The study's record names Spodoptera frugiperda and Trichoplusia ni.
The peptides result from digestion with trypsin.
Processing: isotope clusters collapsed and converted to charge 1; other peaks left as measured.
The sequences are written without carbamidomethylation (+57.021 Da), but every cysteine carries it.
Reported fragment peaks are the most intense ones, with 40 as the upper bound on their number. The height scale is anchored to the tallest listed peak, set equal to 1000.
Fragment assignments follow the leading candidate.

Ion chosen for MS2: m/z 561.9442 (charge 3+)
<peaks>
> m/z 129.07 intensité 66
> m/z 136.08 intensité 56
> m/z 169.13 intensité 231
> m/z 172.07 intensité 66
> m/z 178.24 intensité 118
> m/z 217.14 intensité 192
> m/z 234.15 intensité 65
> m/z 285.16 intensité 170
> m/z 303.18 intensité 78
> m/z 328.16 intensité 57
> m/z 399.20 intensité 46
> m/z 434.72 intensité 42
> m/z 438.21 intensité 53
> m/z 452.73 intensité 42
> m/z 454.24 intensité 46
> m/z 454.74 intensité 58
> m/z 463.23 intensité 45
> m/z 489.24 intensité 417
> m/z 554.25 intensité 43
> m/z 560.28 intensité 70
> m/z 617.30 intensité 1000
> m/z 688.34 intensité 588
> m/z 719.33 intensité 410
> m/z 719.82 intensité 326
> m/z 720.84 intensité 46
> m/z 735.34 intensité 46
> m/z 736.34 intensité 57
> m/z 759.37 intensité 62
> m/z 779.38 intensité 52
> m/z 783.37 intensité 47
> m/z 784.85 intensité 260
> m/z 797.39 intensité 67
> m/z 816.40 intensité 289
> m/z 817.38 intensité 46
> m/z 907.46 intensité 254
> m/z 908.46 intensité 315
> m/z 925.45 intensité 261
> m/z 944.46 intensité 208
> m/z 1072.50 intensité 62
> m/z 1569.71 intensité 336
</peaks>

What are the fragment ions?
y3 +GAR (303.18) | y5 +GE (489.24) | y6 +A (560.28) | y7 +G (617.30) | y8 +A (688.34) | y9 +A (759.37) | y10 +G (816.40) | y12 +GA (944.46) | b2 +NG (172.07) | b3 +L (285.16) | b11 (797.39) | b13 +AG (925.45) | b11-H2O (779.38) | internal-GA (129.07)

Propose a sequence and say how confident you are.
NGLGAGAAGAGAGAAGAGEGAR
Match confidence: almost certain